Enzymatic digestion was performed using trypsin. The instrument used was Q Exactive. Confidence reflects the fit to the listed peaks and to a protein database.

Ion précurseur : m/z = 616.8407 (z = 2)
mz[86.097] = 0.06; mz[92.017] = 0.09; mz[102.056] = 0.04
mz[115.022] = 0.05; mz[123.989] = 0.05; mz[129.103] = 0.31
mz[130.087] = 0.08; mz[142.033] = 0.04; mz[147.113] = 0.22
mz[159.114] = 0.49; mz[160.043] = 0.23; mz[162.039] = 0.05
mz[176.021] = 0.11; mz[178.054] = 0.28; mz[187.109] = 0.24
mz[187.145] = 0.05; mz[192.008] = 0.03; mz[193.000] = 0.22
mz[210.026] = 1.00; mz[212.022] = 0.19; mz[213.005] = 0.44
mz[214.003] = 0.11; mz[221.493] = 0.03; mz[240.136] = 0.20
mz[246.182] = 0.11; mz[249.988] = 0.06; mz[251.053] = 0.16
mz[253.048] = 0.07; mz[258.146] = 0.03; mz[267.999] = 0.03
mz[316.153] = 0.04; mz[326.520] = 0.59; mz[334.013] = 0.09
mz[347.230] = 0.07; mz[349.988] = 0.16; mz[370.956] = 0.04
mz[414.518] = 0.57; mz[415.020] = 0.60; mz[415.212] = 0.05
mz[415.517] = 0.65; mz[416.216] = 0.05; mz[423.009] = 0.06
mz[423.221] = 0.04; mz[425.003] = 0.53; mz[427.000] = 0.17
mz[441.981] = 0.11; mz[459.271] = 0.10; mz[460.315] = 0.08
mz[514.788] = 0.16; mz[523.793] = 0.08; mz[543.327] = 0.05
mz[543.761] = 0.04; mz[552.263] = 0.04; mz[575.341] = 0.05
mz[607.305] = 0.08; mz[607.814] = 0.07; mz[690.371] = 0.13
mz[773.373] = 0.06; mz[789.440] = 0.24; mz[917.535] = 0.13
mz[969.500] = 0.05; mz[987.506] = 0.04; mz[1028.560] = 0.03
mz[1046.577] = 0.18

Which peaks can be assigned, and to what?
159.114 (a2); 129.103 (y1-H2O); 187.109 (b2); 789.440 (y7); 147.113 (y1); 1046.577 (y9); 514.788 (y9-H2O(2+)); 917.535 (y8); 690.371 (y6); 246.182 (y2); 459.271 (y8(2+)); 460.315 (y4); 523.793 (y9(2+)); 130.087 (y1-NH3); 347.230 (y3); 86.097 (Imm-L/I); 773.373 (b7); 575.341 (y5); 969.500 (b9-H2O); 316.153 (b3); 987.506 (b9); 102.056 (Imm-E); 1028.560 (y9-H2O)

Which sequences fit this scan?
SVEKVDDLTVK, probability 0.99

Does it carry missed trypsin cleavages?
Uncut after K4; total 1.